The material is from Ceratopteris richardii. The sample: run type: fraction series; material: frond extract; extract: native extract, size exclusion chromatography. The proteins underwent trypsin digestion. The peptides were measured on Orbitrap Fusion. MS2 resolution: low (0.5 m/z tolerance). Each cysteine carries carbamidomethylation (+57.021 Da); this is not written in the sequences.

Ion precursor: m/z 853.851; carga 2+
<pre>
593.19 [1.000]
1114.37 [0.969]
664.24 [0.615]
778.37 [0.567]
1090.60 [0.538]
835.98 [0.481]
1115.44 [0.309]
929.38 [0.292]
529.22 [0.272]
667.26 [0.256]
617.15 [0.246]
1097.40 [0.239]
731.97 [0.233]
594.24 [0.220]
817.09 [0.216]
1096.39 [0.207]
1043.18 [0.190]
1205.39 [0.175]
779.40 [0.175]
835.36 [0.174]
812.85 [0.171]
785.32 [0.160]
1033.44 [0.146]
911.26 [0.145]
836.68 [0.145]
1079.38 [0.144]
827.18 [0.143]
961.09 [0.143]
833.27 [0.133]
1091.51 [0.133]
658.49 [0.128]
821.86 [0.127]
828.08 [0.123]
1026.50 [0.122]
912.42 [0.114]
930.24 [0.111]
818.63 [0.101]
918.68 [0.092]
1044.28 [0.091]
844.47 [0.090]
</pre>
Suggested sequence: DEEQDGPSANAPSSM(+15.99)R - 99%
PTMs: oxidation on M15 | Monoisotopic mass: 1705.6850 Da | Protein match: coproporphyrinogen oxidase (KP509_38G006300, A0A8T2Q2A6) | Species: Ceratopteris richardii | Residues the ladder does not order: D1-E2, P7-A9, P12-R16
Ions assigned: 593.19 [y5]; 1114.37 [b11]; 664.24 [y6]; 778.37 [y7]; 1090.60 [y11]; 1115.44 [b11 13C]; 929.38 [b9]; 667.26 [y13++]; 617.15 [b5]; 1097.40 [b11-NH3]; 731.97 [y14++]; 594.24 [y5 13C]; 1096.39 [b11-H2O]; 1043.18 [b10]; 1205.39 [y12]; 779.40 [y7 13C]; 1033.44 [y10]; 911.26 [b9-H2O]; 1091.51 [y11 13C]; 930.24 [b9 13C]; 1044.28 [b10 13C]